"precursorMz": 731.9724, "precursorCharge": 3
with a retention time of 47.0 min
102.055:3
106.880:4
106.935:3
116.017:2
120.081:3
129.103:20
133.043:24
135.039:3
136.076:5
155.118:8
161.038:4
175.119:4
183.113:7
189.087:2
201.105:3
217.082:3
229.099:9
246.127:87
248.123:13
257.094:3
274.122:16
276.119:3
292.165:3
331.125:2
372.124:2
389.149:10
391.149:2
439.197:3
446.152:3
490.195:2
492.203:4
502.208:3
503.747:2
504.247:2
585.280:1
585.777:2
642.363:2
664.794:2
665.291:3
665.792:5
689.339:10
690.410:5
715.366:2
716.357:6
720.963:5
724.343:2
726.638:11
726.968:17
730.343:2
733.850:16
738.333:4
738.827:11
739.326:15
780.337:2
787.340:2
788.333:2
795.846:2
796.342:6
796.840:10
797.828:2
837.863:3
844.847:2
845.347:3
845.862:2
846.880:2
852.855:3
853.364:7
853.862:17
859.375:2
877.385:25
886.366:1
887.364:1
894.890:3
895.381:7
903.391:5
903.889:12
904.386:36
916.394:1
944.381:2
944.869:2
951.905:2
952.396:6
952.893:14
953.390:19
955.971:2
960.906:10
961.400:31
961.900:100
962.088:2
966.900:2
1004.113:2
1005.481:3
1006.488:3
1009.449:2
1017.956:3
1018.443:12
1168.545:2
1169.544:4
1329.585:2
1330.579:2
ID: C(cam)LDTNDFC(cam)YKPC(cam)KSRDD
Match confidence: high
Mods: carbamidomethylation on C1, carbamidomethylation on C8 and carbamidomethylation on C12
Mass error: +1.3 ppm
Intensity explained: 35%
Bond coverage: 12 of 16
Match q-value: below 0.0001
Measured neutral mass: 2192.895 Da
Ion assignments:
120.081 → immonium F
133.043 → a1
136.076 → immonium Y
246.127 → a2
274.122 → b2
331.125 → int. DTN
389.149 → b3
439.197 → y7^2+
446.152 → int. DTND
490.195 → b4
492.203 → y4
664.794 → y10^2+
738.333 → y11^2+
780.337 → y6
795.846 → y12^2+
852.855 → y13^2+
859.375 → y7-H2O
877.385 → y7
886.366 → b14-H2O^2+
895.381 → b14^2+
903.391 → y14^2+
951.905 → y15-H2O^2+
952.396 → y15-NH3^2+
952.893 → y15-NH3^2+ iso1
953.390 → y15-NH3^2+ iso2
960.906 → y15^2+
1005.481 → y8
1168.545 → y9

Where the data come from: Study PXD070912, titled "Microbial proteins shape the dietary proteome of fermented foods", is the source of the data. Protease: trypsin. Instrument: Orbitrap Exploris 480 (fragmentation by HCD).